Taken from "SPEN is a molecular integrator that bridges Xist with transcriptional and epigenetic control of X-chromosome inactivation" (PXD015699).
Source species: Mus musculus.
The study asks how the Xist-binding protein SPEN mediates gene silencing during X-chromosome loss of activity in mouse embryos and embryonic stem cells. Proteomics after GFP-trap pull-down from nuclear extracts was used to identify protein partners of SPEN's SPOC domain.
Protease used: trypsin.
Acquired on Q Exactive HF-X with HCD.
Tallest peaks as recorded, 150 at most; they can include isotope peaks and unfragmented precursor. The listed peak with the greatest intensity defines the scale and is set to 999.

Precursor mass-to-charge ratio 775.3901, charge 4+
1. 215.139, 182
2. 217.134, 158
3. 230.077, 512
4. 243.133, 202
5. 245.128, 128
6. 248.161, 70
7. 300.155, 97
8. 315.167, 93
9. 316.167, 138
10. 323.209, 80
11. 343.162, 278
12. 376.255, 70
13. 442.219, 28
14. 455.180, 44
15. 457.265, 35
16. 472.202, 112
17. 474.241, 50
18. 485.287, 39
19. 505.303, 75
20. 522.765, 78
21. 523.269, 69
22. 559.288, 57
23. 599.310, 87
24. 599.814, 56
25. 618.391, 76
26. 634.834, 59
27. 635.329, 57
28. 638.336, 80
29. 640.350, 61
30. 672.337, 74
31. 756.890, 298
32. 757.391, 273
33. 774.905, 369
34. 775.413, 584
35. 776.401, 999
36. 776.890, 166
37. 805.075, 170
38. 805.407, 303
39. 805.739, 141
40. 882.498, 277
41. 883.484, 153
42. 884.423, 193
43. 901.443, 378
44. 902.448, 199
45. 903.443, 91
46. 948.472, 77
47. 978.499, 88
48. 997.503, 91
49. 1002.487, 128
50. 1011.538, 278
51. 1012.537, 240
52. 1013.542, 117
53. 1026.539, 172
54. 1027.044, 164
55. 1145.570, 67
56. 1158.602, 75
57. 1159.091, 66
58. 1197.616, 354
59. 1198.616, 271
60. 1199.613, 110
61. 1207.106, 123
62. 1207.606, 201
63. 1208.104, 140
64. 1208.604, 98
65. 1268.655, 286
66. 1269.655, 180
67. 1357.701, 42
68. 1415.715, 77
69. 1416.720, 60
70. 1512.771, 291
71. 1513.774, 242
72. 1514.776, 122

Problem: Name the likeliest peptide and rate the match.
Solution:
1. NDIELTPPKGYETQPFAWETYLEKTK (99%)

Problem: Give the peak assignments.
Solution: int. LT 215.139, int. PF-CO 217.134, b2 230.077, int. IE 243.133, int. PF 245.128, y2 248.161, a3 315.167, int. PFA 316.167, int. PPK 323.209, b3 343.162, y3 376.255, b4-NH3 455.180, int. IELT 457.265, b4 472.202, y4 505.303, y9²⁺ 599.310, y9²⁺ iso1 599.814, y5 618.391, y10²⁺ 634.834, int. PPKGYE 672.337, y12²⁺ 756.890, y12²⁺ iso1 757.391, y20³⁺ 805.075, y20³⁺ iso1 805.407, y20³⁺ iso2 805.739, y7 882.498, y8 1011.538, y8 iso1 1012.537, y8 iso2 1013.542, y9 1197.616, y9 iso1 1198.616, y9 iso2 1199.613, y20²⁺ 1207.106, y20²⁺ iso1 1207.606, y20²⁺ iso2 1208.104, y20²⁺ iso3 1208.604, y10 1268.655, y10 iso1 1269.655, y11 1415.715, y11 iso1 1416.720, y12 1512.771, y12 iso1 1513.774, y12 iso2 1514.776

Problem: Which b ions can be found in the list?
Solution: b2, b3 and b4.

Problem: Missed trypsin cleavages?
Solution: Count: 2. Location: after K9 and K24.

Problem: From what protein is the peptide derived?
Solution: Lethal(3)malignant brain tumor-like protein 2 (L3mbtl2, P59178), residues 493 to 518.